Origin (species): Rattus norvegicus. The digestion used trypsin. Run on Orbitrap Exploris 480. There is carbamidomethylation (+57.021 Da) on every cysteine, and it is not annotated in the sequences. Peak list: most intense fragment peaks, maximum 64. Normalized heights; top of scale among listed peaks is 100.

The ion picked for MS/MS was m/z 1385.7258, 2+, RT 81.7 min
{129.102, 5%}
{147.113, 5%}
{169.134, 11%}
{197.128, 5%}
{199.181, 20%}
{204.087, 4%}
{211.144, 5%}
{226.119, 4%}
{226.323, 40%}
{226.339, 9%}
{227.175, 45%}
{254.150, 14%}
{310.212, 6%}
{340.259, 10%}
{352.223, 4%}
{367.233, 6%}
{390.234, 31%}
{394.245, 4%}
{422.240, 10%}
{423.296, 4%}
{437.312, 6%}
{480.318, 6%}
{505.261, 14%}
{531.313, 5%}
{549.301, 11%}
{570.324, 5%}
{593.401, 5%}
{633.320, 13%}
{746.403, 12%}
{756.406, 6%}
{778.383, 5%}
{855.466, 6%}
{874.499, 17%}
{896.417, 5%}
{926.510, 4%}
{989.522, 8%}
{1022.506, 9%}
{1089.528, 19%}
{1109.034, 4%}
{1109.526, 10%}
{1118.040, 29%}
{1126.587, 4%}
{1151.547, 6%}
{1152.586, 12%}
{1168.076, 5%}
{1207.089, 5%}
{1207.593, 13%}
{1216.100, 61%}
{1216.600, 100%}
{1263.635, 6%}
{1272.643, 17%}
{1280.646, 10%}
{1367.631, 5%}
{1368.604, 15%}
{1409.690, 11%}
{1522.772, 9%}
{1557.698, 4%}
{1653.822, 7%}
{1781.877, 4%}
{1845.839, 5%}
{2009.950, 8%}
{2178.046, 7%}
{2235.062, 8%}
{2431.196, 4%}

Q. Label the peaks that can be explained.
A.
* 147.113 = y1
* 390.234 = y4
* 505.261 = y5
* 633.320 = y6
* 746.403 = y7
* 874.499 = y8
* 989.522 = y9
* 1152.586 = y10
* 1280.646 = y11
* 1409.690 = y12
* 1522.772 = y13
* 1653.822 = y14
* 1781.877 = y15
* 2009.950 = y18
* 2178.046 = y20
* 1089.528 = y20^2
* 2235.062 = y21
* 1118.040 = y21^2
* 2431.196 = y23
* 1216.100 = y23^2
* 1272.643 = y24^2
* 227.175 = b2
* 340.259 = b3
* 437.312 = b4
* 593.401 = b6
* 129.102 = y1-H2O
* 1109.034 = y21-H2O^2
* 1109.526 = y21-NH3^2
* 1207.089 = y23-H2O^2
* 1207.593 = y23-NH3^2
* 199.181 = a2
* 169.134 = int PV-CO
* 197.128 = int PV
* 211.144 = int LP
* 226.119 = int GPA
* 254.150 = int PVG
* 310.212 = int LPV
* 367.233 = int LPVG
* 422.240 = int PVGPA
* 423.296 = int ILPV
* 1216.600 = y23^2+i

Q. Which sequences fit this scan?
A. LILPVGPAGGNQMLEQYDKLQDGSVK (confidence 0.99)

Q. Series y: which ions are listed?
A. y1, y4, y5, y6, y7, y8, y9, y10, y11, y12, y13, y14, y15, y18, y20, y21, y23 and y24.

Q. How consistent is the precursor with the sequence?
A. m/z (calc) = 1385.7258; error = 0.0 ppm.

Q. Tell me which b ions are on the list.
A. b2, b3, b4 and b6.

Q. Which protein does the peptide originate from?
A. Protein-L-isoaspartate(D-aspartate) O-methyltransferase (Pcmt1, P22062), residues 179 to 204.